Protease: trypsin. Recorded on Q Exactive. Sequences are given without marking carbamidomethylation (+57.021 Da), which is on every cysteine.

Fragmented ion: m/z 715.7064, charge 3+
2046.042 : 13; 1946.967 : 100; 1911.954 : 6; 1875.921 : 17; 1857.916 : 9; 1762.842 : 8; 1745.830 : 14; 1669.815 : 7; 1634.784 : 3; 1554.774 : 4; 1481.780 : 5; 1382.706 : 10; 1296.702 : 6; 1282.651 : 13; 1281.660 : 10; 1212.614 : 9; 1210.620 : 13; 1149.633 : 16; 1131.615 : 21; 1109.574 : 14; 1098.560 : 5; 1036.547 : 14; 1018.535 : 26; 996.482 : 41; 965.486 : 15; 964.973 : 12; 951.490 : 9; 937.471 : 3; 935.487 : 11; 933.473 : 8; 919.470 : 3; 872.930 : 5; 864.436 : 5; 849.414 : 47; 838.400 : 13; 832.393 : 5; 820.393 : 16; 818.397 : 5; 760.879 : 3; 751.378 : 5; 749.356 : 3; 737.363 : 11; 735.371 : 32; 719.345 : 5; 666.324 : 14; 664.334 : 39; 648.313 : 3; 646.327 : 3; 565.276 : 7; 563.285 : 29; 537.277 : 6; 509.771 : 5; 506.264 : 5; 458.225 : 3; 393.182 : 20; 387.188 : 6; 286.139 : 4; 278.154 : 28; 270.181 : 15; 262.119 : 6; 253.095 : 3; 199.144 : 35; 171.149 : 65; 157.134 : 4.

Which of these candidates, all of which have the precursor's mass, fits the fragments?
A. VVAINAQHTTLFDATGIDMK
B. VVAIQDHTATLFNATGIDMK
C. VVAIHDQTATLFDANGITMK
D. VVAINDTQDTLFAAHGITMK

B

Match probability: 0.99
Peak labels:
171.15  a2+
199.14  b2+
253.10  internal DH
262.12  internal FN
270.18  b3+
278.15  y2+
286.14  internal GID
387.19  internal TGID
393.18  y3+
506.26  y4+
509.77  b10-H2O++
563.29  y5+
646.33  y6-H2O+
664.33  y6+
735.37  y7+
751.38  y14-H2O++
832.39  y8-NH3+
849.41  y8+
872.93  y16-H2O++
935.49  b9+
964.97  y18-H2O++
965.49  y18-NH3++
996.48  y9+
1018.54  b10-H2O+
1036.55  b10+
1109.57  y10+
1131.62  b11-H2O+
1149.63  b11+
1210.62  y11+
1281.66  y12+
1296.70  b12+
1382.71  y13+
1481.78  b14+
1634.78  y15+
1745.83  y16-NH3+
1762.84  y16+
1857.92  y17-H2O+
1875.92  y17+
1946.97  y18+
2046.04  y19+